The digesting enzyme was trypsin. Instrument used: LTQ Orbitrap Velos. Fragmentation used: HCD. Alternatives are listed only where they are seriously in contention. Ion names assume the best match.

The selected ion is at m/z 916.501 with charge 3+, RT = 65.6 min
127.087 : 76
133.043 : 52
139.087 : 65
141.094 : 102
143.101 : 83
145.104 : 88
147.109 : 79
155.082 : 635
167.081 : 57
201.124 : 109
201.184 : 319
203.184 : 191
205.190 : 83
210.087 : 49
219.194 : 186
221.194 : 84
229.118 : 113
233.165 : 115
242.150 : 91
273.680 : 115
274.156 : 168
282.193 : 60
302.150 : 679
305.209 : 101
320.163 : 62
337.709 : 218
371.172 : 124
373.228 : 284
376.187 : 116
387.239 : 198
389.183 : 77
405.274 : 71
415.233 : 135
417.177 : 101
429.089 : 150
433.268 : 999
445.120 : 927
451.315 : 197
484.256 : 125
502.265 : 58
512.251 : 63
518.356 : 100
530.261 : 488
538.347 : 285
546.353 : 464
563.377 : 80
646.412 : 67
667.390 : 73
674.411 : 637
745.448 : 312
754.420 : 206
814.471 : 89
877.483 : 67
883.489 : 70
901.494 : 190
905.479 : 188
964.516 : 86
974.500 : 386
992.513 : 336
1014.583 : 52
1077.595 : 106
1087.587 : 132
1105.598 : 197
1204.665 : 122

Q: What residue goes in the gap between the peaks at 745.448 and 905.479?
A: The spacing comes out at 160.031. That corresponds to cysteine (C) with carbamidomethylation, residue mass 160.031.

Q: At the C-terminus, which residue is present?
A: Lysine (K).

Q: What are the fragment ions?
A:
mz,ion
451.32,y1
538.35,y2
667.39,y3
754.42,y4
901.49,y5
1014.58,y6
433.27,b1
546.35,b2
674.41,b3
745.45,b4
905.48,b5
992.51,b6
1105.60,b7
1204.67,b8
883.49,y5-H2O
974.50,b6-H2O
1087.59,b7-H2O
405.27,a1
518.36,a2
646.41,a3
877.48,a5
964.52,a6
1077.60,a7
127.09,PG-CO internal
155.08,PG internal
201.12,SL internal
229.12,ID internal
242.15,LQ internal
302.15,PGF internal
376.19,FID internal
415.23,PGFI internal
530.26,PGFID internal
133.04,Imm-C(cam)
305.21,tag ion

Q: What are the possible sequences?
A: [iTRAQ8plex]-QLQAC[Carbamidomethyl]SLVPGFIDIFSESK[iTRAQ8plex], probability 0.99

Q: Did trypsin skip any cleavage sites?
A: There are none.

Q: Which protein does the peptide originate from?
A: Zinc finger ZZ-type and EF-hand domain containing 1 (Zzef1, D3ZG78, Rattus norvegicus), residues 158 to 176; number of other genes with the same peptide: 1.